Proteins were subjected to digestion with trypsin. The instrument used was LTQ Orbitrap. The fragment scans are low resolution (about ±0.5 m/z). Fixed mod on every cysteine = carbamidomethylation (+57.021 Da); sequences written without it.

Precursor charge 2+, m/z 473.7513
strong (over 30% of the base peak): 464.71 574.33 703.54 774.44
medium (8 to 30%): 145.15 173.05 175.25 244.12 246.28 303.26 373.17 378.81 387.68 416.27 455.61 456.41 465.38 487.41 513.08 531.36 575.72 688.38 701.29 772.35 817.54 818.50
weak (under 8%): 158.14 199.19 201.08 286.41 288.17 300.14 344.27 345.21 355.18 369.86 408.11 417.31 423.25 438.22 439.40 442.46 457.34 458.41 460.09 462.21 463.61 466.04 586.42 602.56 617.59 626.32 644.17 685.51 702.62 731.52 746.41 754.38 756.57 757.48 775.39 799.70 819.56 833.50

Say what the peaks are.
774.44 is y7; 574.33 is y5; 464.71 is precursor-H2O(2+); 703.54 is y6; 416.27 is y3; 173.05 is b2; 387.68 is y7(2+); 175.25 is y1; 487.41 is y4; 303.26 is y2; 373.17 is b4; 378.81 is y7-H2O(2+); 145.15 is a2; 772.35 is b8; 244.12 is b3; 531.36 is b6; 775.39 is y7 iso1; 423.25 is y8(2+); 626.32 is b7-H2O; 417.31 is y3 iso1; 754.38 is b8-H2O; 355.18 is b4-H2O; 158.14 is y1-NH3

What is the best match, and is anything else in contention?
{"TAAESALQR": "99%"}

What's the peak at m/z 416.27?
The m/z 416.27 peak is y3, meaning the last 3 residues (LQR), charge 1+.

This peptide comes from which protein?
Uncharacterized protein (OsJ_16146, B9FCH2), residues 790 to 798 (not unique: other genes encoding it, 2).

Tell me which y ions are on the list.
y1, y2, y3, y4, y5, y6, y7 and y8.